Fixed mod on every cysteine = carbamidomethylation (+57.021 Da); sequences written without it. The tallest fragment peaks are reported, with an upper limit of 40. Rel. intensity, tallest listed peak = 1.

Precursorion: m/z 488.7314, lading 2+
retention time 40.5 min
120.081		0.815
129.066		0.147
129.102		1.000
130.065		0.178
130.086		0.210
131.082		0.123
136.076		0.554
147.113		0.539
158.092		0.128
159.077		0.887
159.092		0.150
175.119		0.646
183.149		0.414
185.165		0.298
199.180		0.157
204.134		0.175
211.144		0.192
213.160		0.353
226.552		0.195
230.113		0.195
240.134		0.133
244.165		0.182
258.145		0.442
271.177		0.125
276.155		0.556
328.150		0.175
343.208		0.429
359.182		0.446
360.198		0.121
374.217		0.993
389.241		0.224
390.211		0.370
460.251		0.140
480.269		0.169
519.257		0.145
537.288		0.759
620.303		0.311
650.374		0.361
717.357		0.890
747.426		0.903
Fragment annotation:
mz,ion
147.11,y1 +K
204.13,y2 +G
390.21,y3 +W
519.26,y4 +E
620.30,y5 +T
717.36,y6 +P
359.18,y6²⁺
129.07,b2 +GA
129.10,y1-H2O
130.09,y1-NH3
328.15,PTE internal
159.09,Imm-W
Match: GAMPTEWGK - 99%
Modified residues: none
Calculated mass: 975.4484 Da
Precursor mass error: -0.2 ppm
Explained intensity: 30%
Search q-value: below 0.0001
Organism: Fervidobacterium pennivorans
Neutral mass: 975.448 Da
Residues whose order the peaks leave open: G1-A2

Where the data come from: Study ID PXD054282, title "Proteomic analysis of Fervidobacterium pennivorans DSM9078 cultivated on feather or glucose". Sampled organism(s): Fervidobacterium pennivorans DSM 9078. The sample: strain: DSM 9078; genome: CP003260. Proteins were subjected to digestion with trypsin. Which instrument? Orbitrap Exploris 480.